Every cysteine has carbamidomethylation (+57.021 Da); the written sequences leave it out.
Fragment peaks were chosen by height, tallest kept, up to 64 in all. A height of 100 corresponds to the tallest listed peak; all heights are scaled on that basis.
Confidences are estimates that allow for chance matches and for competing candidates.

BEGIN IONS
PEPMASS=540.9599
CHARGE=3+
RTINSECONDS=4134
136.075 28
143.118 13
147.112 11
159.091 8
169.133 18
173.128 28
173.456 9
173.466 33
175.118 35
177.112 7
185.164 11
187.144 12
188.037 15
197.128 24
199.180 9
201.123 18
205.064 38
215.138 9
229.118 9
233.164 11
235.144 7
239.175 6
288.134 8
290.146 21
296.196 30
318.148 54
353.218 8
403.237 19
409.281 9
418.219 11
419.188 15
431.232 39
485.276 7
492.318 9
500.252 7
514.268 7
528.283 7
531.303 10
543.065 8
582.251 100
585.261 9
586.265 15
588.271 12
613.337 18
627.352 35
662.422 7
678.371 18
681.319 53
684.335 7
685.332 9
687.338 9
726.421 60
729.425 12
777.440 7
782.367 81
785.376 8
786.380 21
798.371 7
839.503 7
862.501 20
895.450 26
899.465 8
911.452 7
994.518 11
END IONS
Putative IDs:
1) GM(+15.99)IIPVVITVYEDR, 0.75
2) GM(+15.99)LIPVVITVYEDR, 0.20
Matched peaks (first sequence): 175.12 y1+, 290.15 y2+, 419.19 y3+, 582.25 y4+, 681.32 y5+, 782.37 y6+, 895.45 y7+, 994.52 y8+, 205.06 b2+, 318.15 b3+, 431.23 b4+, 528.28 b5+, 627.35 b6+, 726.42 b7+, 839.50 b8+, 662.42 b7-CH4SO+, 403.24 a4+, 169.13 int PV-CO, 173.13 int TV-CO, 187.14 int IT-CO, 197.13 int PV, 201.12 int TV, 215.14 int IT, 296.20 int PVV, 409.28 int IPVV, 136.08 imm(Y)

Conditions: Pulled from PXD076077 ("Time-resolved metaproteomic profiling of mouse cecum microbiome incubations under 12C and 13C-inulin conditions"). Mouse cecal microbial communities were incubated anaerobically in diluted medium with inulin, either unlabeled or uniformly 13C-labeled, to trace substrate assimilation into proteins by proteomic stable isotope probing. Samples were taken over a 24-hour time course (0–24 h) with biological replicates and analysed by label-free metaproteomics. Digestion protease: trypsin. Instrument used: Orbitrap Fusion. Fragmentation used: HCD.